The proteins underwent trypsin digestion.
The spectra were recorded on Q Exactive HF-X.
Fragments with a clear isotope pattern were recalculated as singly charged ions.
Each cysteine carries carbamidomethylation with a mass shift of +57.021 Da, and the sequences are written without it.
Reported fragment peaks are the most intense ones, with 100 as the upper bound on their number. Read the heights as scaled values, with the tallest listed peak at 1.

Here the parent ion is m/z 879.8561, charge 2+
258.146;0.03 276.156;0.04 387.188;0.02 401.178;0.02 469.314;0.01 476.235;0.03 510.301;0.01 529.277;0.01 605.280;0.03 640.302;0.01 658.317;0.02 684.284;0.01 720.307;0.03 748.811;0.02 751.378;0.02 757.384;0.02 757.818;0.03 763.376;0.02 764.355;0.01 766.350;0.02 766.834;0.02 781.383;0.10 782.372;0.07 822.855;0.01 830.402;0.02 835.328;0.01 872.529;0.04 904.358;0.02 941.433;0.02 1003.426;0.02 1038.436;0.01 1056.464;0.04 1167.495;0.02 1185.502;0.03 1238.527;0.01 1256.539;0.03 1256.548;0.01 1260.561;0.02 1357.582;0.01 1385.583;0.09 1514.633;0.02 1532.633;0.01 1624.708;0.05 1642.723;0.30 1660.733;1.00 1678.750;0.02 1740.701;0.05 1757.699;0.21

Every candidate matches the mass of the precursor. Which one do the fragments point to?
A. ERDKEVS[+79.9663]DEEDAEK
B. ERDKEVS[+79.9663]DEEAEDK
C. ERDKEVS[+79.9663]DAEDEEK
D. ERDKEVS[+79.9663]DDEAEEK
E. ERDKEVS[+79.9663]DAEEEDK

(D)

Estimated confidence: 0.99
Peak annotations:
258.146	y2-H2O
276.156	y2
387.188	y3-H2O
401.178	b3
476.235	y4
529.277	b4
605.280	y5
640.302	b5-H2O
658.317	b5
720.307	y6
757.384	b6
757.818	b13-H3PO4^2
766.350	y13-H3PO4^2
835.328	y7
904.358	y8-H3PO4
941.433	b8-H3PO4
1003.426	y9-H3PO4
1056.464	b9-H3PO4
1185.502	b10-H3PO4
1256.539	b11-H3PO4
1260.561	y11-H3PO4
1385.583	b12-H3PO4
1514.633	b13-H3PO4